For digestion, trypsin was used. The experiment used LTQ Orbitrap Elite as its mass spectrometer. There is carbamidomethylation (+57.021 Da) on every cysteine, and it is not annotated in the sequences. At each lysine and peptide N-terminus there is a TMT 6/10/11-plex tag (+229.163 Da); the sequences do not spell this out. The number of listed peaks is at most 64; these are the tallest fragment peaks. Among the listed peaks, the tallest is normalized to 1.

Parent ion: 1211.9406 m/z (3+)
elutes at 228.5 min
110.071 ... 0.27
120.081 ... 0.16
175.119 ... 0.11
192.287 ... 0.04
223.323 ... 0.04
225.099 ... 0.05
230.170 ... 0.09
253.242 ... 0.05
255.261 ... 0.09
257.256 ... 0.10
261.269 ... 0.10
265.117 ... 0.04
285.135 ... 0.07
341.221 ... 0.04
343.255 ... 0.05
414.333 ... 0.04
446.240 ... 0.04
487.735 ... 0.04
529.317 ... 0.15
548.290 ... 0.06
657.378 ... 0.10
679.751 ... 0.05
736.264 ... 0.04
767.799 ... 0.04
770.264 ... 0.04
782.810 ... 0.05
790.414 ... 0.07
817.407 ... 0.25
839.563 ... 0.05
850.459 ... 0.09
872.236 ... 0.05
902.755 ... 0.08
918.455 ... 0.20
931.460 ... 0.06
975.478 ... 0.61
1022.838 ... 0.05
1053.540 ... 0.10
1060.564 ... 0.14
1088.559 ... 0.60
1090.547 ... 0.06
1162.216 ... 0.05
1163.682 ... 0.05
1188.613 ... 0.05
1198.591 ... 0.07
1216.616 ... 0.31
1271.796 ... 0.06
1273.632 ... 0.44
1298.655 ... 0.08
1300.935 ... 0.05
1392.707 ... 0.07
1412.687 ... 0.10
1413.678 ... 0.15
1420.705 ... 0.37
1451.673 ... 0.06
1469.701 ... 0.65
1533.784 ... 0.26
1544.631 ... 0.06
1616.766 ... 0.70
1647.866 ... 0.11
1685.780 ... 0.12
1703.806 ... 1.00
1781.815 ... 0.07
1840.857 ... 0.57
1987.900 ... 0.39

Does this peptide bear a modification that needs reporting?
No, none.

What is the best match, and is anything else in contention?
- LADQCTGLQGFLIFHSFGGGTGSGFTSLLMER 99%

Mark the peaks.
[(110.071, "imm. H"), (120.081, "imm. F"), (175.119, "y1"), (225.099, "internal HS"), (230.170, "whole tag"), (285.135, "internal FH"), (343.255, "b1"), (446.240, "internal LQGF"), (529.317, "b3"), (548.290, "y4"), (657.378, "b4"), (817.407, "b5"), (918.455, "b6"), (975.478, "b7"), (1053.540, "y9"), (1060.564, "a8"), (1088.559, "b8"), (1198.591, "b9-H2O"), (1216.616, "b9"), (1273.632, "b10"), (1298.655, "y12"), (1392.707, "a11"), (1412.687, "y14"), (1413.678, "y14 isotope"), (1420.705, "b11"), (1469.701, "y15"), (1533.784, "b12"), (1616.766, "y16"), (1685.780, "y17-H2O"), (1703.806, "y17"), (1840.857, "y18")]

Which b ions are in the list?
b1, b3, b4, b5, b6, b7, b8, b9, b10, b11 and b12.

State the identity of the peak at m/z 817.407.
The peak at m/z 817.407 belongs to b5, i.e. the first 5 residues (LADQC), charge 1+.